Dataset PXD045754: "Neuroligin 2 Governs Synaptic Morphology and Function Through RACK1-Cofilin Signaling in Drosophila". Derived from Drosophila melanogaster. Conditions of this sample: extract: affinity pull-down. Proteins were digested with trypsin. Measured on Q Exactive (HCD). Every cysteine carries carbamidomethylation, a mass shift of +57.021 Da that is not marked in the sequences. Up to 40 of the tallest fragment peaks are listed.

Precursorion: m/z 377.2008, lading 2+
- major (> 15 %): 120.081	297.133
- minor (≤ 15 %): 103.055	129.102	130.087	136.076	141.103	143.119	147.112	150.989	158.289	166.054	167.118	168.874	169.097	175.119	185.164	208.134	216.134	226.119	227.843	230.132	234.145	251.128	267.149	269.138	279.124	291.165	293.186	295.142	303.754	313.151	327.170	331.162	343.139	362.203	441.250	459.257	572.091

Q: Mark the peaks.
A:
| m/z | ion |
|---|---|
| 147.112 | y(1) +K |
| 234.145 | y(2) +S |
| 291.165 | y(3) +G |
| 362.203 | y(4) +A |
| 459.257 | y(5) +P |
| 230.132 | y(5)++ |
| 295.142 | b(2) +FF |
| 129.102 | y(1)-H2O |
| 130.087 | y(1)-NH3 |
| 216.134 | y(2)-H2O |
| 441.250 | y(5)-H2O |
| 267.149 | a(2) |
| 141.103 | internal PA-CO |
| 169.097 | internal PA |
| 226.119 | internal PAG |
| 313.151 | internal PAGS |
| 120.081 | imm F |

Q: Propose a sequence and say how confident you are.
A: FFPAGSK
Match probability: 99%
Competing matches: none found

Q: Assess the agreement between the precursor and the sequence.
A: A theoretical m/z of 377.2001 puts the error at +1.8 ppm.

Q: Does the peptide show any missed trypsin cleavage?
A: Missed cleavages: none.

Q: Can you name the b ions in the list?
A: b2.

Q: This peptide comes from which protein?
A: Protein disulfide-isomerase A6 homolog (CaBP1, Q9V438), residues 234 to 240.